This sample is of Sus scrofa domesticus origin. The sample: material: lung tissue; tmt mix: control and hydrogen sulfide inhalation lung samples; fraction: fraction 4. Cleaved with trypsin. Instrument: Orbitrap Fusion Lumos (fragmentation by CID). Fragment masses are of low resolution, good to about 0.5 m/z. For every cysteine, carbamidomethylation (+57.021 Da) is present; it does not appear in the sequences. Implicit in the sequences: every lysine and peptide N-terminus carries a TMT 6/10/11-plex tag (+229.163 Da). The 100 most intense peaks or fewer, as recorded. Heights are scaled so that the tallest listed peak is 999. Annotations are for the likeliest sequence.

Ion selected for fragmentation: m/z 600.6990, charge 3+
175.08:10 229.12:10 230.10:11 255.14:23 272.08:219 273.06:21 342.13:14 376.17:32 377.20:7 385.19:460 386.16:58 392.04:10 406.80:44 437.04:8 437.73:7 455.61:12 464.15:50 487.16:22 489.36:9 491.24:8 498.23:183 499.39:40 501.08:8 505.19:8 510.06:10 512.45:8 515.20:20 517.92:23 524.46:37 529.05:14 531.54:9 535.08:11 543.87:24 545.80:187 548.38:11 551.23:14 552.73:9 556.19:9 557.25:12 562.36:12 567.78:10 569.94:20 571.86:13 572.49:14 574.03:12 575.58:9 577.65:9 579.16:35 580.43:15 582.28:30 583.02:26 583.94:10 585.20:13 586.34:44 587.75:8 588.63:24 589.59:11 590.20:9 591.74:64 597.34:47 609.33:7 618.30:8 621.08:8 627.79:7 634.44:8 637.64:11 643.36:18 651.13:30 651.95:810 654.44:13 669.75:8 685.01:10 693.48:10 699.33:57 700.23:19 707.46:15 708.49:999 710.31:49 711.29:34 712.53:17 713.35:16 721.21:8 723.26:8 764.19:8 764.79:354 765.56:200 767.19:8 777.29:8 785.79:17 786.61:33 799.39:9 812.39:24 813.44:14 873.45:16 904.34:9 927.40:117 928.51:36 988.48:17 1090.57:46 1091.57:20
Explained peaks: 255.14: y2-NH3; 272.08: y2; 385.19: y3; 386.16: y3 13C; 464.15: b7^2+; 487.16: b3; 498.23: y4; 499.39: y4 13C; 545.80: b8^2+; 586.34: b4; 597.34: y5; 651.95: b10^2+; 699.33: b5; 700.23: b5 13C; 708.49: b11^2+; 710.31: y6; 764.79: b12^2+; 812.39: b6; 813.44: b6 13C; 927.40: b7; 928.51: b7 13C; 1090.57: b8; 1091.57: b8 13C
Peptide matches: {"AEGVLLDYLVLLPR": "high, 99%"}
Modifications: only the fixed ones; Molecular formula: C82[13C]4H143N18[15N]O22; Monoisotopic mass: 1799.0760 Da; Precursor mass error: -0.4 ppm; Intensity explained: 74%; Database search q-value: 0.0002; Observed mass: 1799.075 Da